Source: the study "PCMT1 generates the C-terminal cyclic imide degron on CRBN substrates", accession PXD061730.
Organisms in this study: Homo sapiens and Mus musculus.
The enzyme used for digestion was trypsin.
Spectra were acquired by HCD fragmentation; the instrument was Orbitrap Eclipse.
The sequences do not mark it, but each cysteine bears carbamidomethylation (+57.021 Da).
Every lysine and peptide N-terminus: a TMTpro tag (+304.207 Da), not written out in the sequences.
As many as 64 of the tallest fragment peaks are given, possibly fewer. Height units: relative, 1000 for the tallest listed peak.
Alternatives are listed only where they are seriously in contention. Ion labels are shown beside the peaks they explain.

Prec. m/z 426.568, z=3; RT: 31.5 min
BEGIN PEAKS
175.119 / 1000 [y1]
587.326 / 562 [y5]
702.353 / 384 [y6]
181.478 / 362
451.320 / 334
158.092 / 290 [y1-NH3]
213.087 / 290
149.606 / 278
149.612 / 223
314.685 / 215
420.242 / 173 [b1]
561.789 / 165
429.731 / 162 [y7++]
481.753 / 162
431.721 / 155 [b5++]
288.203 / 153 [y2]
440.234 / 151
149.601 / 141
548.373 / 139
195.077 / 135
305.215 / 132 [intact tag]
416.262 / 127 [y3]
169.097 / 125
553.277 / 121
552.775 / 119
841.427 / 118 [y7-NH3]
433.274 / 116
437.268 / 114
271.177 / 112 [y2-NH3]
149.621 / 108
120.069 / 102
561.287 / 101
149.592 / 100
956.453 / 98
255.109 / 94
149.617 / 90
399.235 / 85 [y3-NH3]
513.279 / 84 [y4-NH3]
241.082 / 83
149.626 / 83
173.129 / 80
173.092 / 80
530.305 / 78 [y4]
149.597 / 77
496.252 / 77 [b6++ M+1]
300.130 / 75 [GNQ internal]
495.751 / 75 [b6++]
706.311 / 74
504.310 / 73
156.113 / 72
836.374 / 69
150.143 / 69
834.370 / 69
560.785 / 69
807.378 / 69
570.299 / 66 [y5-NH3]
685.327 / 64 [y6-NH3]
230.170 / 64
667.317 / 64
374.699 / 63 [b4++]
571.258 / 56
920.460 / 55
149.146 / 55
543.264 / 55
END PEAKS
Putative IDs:
1) DRN(deam)GNQLR | almost certain
Formula: C45[13C]7H89N17[15N]2O18 | Monoisotopic mass: 1276.6809 Da | Bond coverage: 7 of 7 | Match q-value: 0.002 | Residues whose order the peaks leave open: none